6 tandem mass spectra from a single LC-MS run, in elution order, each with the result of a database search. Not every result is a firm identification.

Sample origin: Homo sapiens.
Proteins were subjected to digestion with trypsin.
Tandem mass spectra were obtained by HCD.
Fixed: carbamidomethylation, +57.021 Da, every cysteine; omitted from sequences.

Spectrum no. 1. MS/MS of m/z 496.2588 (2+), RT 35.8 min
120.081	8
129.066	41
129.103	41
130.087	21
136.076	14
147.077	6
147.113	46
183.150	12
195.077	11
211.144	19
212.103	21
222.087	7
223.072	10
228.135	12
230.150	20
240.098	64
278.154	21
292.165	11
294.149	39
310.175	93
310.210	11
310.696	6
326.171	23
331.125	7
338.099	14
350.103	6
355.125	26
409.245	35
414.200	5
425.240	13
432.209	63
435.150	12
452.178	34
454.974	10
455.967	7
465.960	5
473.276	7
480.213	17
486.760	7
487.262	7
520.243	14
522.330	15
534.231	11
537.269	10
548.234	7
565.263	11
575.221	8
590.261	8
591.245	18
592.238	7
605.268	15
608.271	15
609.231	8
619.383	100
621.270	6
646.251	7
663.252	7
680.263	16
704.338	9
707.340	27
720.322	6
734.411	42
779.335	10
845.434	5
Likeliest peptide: Q(+0.98)QDPLVYK
Match probability: 75%
Alternatives: QQ(+0.98)DPLVYK (25%)
Organism: Homo sapiens
Peak annotations (first sequence): y1 = 147.113 | y2 = 310.175 | y3 = 409.245 | y4 = 522.330 | y5 = 619.383 | y6 = 734.411 | y1-H2O = 129.103 | y1-NH3 = 130.087 | y2-H2O = 292.165 | b2-H2O = 240.098 | b3-H2O = 355.125 | b4-H2O = 452.178 | b5-H2O = 565.263 | PL-CO internal = 183.150 | PL internal = 211.144 | PLV internal = 310.210 | DPL internal = 326.171 | DPLV internal = 425.240 | PLVY internal = 473.276 | Imm-Y = 136.076

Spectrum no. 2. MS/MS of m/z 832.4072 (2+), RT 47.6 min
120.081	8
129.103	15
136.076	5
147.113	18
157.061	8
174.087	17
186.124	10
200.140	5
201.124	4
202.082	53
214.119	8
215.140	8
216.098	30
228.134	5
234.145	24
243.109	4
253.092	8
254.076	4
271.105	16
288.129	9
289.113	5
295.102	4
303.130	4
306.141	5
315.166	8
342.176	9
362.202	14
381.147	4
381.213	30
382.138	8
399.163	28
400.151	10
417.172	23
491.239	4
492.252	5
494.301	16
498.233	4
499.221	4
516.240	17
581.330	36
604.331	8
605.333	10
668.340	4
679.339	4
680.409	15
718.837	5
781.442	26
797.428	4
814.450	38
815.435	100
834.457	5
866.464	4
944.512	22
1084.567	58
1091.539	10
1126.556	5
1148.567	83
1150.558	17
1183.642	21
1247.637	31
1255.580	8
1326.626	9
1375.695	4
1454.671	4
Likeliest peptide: NSSQVGM(+15.99)YTVSLFSK
Match probability: 99%
Alternatives: none
Chemical formula: C72H114N18O25S | Organism: Homo sapiens
Peak annotations: y1 = 147.113 | y2 = 234.145 | y3 = 381.213 | y4 = 494.301 | y5 = 581.330 | y7 = 781.442 | y8 = 944.512 | y9 = 1091.539 | y10 = 1148.567 | y11 = 1247.637 | y12 = 1375.695 | b2 = 202.082 | b3 = 289.113 | b4 = 417.172 | b5 = 516.240 | y1-H2O = 129.103 | y10-CH4SO = 1084.567 | y11-CH4SO = 1183.642 | y12-H2O^2 = 679.339 | b3-H2O = 271.105 | b4-H2O = 399.163 | b4-NH3 = 400.151 | b5-H2O = 498.233 | b5-NH3 = 499.221 | a2 = 174.087 | QV-CO internal = 200.140 | TV internal = 201.124 | SQ internal = 216.098 | QV internal = 228.134 | SSQ internal = 303.130 | SQV internal = 315.166 | Imm-F = 120.081 | Imm-Y = 136.076

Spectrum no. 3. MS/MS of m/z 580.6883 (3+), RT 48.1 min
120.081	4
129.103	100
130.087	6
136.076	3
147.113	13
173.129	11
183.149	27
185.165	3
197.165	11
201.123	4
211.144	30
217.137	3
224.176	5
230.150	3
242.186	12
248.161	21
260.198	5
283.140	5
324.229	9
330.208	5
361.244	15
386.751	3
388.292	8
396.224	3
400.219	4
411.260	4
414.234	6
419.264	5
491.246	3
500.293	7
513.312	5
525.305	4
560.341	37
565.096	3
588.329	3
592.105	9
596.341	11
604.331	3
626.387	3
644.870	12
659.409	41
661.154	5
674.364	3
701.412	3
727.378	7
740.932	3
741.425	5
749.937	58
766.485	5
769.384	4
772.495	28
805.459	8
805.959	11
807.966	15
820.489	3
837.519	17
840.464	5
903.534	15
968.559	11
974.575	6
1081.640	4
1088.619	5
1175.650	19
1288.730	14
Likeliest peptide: KIPIISNAMLVGDKLK
Match probability: 99%
Alternatives: none
Chemical formula: C79H142N20O21S | Organism: Homo sapiens
Peak annotations: y1 = 147.113 | y2 = 260.198 | y3 = 388.292 | y5 = 560.341 | y6 = 659.409 | y6^2 = 330.208 | y7 = 772.495 | y7^2 = 386.751 | y8 = 903.534 | y9 = 974.575 | y10 = 1088.619 | y11 = 1175.650 | y11^2 = 588.329 | y12 = 1288.730 | y12^2 = 644.870 | y13^2 = 701.412 | y14^2 = 749.937 | y14^3 = 500.293 | b2 = 242.186 | b7 = 766.485 | b8 = 837.519 | b8^2 = 419.264 | b9 = 968.559 | b10 = 1081.640 | b14^2 = 740.932 | y1-H2O = 129.103 | y1-NH3 = 130.087 | y14-NH3^2 = 741.425 | b2-H2O = 224.176 | b8-NH3 = 820.489 | IS-CO internal = 173.129 | IP-CO internal = 183.149 | IS internal = 201.123 | IP internal = 211.144 | IPI internal = 324.229 | VGDK internal = 400.219 | PIIS internal = 411.260 | GDKL internal = 414.234 | PIISN internal = 525.305 | PIISNA internal = 596.341

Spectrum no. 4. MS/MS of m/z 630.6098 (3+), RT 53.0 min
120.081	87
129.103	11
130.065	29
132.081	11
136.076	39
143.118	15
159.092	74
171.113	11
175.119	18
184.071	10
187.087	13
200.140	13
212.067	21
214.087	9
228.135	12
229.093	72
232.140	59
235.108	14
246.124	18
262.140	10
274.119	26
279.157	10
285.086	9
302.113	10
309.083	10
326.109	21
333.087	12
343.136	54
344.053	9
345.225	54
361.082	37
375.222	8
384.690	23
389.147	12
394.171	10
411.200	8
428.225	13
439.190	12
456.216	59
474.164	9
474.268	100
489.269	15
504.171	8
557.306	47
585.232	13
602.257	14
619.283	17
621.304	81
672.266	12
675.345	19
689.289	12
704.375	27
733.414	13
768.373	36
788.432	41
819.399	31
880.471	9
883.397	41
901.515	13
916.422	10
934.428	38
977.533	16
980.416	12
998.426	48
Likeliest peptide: NNNLYSWDDFM(+15.99)ELGR
Match probability: 99%
Alternatives: none
Chemical formula: C82H116N22O28S | Organism: Homo sapiens
Peak annotations: y1 = 175.119 | y2 = 232.140 | y3 = 345.225 | y4 = 474.268 | y5 = 621.304 | y6 = 768.373 | y6^2 = 384.690 | y7 = 883.397 | y8 = 998.426 | b2 = 229.093 | b3 = 343.136 | b4 = 456.216 | b5 = 619.283 | y5-CH4SO = 557.306 | y6-CH4SO = 704.375 | y7-CH4SO = 819.399 | y8-CH4SO = 934.428 | y8-H2O = 980.416 | b2-NH3 = 212.067 | b3-NH3 = 326.109 | b4-NH3 = 439.190 | b5-NH3 = 602.257 | b6-NH3 = 689.289 | a4 = 428.225 | LG-CO internal = 143.118 | LG internal = 171.113 | NL-CO internal = 200.140 | NL internal = 228.135 | SW-CO internal = 246.124 | SW internal = 274.119 | WD internal = 302.113 | SWD internal = 389.147 | SWDD internal = 504.171 | Imm-F = 120.081 | Imm-Y = 136.076 | Imm-W = 159.092

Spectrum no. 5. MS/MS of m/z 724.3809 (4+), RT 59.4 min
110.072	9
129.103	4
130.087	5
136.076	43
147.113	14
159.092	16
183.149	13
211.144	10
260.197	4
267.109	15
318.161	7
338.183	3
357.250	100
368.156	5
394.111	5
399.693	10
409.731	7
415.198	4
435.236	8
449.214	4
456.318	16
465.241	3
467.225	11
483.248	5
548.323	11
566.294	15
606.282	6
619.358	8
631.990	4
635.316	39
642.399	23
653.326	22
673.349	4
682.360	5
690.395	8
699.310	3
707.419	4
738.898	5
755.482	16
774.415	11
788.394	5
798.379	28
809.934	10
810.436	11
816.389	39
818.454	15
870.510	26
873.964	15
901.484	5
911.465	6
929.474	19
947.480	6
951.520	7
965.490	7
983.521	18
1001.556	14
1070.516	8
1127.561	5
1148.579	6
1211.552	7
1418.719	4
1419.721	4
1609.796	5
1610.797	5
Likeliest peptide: HETVVSYLPLSHIAAQM(+15.99)MDIWVPIK
Match probability: 99%
Alternatives: none
Chemical formula: C133H208N32O36S2 | Organism: Homo sapiens
Peak annotations: y1 = 147.113 | y2 = 260.197 | y3 = 357.250 | y4 = 456.318 | y5 = 642.399 | y6 = 755.482 | y7 = 870.510 | y8 = 1001.556 | y9 = 1148.579 | y12 = 1418.719 | y17^2 = 983.521 | b2 = 267.109 | b3 = 368.156 | b4 = 467.225 | b5 = 566.294 | b6 = 653.326 | b7 = 816.389 | b8 = 929.474 | b8^2 = 465.241 | b12^2 = 682.360 | b13^2 = 738.898 | b14^2 = 774.415 | b15^2 = 809.934 | b16^2 = 873.964 | b17^2 = 947.480 | b17^3 = 631.990 | b19^2 = 1070.516 | y1-H2O = 129.103 | y1-NH3 = 130.087 | y17-CH4SO^2 = 951.520 | b4-H2O = 449.214 | b6-H2O = 635.316 | b6-H2O^2 = 318.161 | b7-H2O = 798.379 | b7-H2O^2 = 399.693 | b8-H2O = 911.465 | b12-H2O^2 = 673.349 | a7 = 788.394 | a8 = 901.484 | LP-CO internal = 183.149 | LP internal = 211.144 | LSH internal = 338.183 | M(+15.99)MD internal = 394.111 | DIW internal = 415.198 | PLSH internal = 435.236 | PLSHI internal = 548.323 | PLSHIA internal = 619.358 | Imm-H = 110.072 | Imm-Y = 136.076 | Imm-W = 159.092 | b15^2+i = 810.436 | y12+i = 1419.721

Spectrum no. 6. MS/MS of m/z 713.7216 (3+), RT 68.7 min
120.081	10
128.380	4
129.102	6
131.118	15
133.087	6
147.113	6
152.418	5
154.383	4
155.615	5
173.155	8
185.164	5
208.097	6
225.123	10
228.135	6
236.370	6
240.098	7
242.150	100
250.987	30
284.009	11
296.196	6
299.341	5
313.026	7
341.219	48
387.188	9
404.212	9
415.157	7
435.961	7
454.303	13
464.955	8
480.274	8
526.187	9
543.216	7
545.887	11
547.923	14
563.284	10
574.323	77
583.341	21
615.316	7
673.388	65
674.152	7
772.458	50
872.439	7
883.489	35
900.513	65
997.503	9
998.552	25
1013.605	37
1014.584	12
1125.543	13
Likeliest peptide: LQVLEDGNQQIQVVGLQEK at M+1
Match probability: 90%
Alternatives: none
Chemical formula: C92H156N26O32 | Organism: Homo sapiens
Peak annotations: y1 = 147.113 | y3 = 404.212 | y5 = 574.323 | y6 = 673.388 | y7 = 772.458 | y8 = 900.513 | y9 = 1013.605 | b2 = 242.150 | b3 = 341.219 | b4 = 454.303 | b5 = 583.341 | b9 = 997.503 | b10 = 1125.543 | y1-H2O = 129.102 | y3-NH3 = 387.188 | y8-NH3 = 883.489 | b2-NH3 = 225.123 | QV internal = 228.135 | DGNQ internal = 415.157